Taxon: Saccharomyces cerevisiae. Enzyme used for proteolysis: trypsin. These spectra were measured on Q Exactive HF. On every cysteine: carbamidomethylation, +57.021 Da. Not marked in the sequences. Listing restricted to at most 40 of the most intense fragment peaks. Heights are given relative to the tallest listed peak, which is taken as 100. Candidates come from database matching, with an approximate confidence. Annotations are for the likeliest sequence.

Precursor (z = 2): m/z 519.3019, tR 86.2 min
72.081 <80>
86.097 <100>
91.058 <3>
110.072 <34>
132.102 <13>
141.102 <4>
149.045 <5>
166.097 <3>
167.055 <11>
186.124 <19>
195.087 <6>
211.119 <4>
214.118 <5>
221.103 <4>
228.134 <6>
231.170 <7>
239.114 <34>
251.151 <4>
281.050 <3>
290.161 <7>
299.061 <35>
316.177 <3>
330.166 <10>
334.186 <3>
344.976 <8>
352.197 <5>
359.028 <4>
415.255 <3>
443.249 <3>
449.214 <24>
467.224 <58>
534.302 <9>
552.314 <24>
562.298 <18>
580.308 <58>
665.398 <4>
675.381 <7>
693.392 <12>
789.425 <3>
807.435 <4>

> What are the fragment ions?
132.102 [y1]; 231.170 [y2]; 239.114 [b2]; 352.197 [b3]; 467.224 [b4]; 580.308 [b5]; 693.392 [b6]; 807.435 [b7]; 221.103 [b2-H2O]; 334.186 [b3-H2O]; 449.214 [b4-H2O]; 562.298 [b5-H2O]; 675.381 [b6-H2O]; 789.425 [b7-H2O]; 211.119 [a2]; 552.314 [a5]; 665.398 [a6]; 186.124 [internal NV-CO]; 214.118 [internal NV]; 228.134 [internal IN]; 330.166 [internal TLD]; 443.249 [internal TLDI]; 72.081 [immonium V]; 86.097 [immonium L/I]; 110.072 [immonium H]

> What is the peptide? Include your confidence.
HTLDIINVL
Confidence in the match: high, 99%

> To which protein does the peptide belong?
Small ribosomal subunit protein uS7 (RPS5, P26783), residues 116 to 124.

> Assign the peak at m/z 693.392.
The peak at m/z 693.392 is the ion b6, which here means the first 6 residues (HTLDII), charge 1+.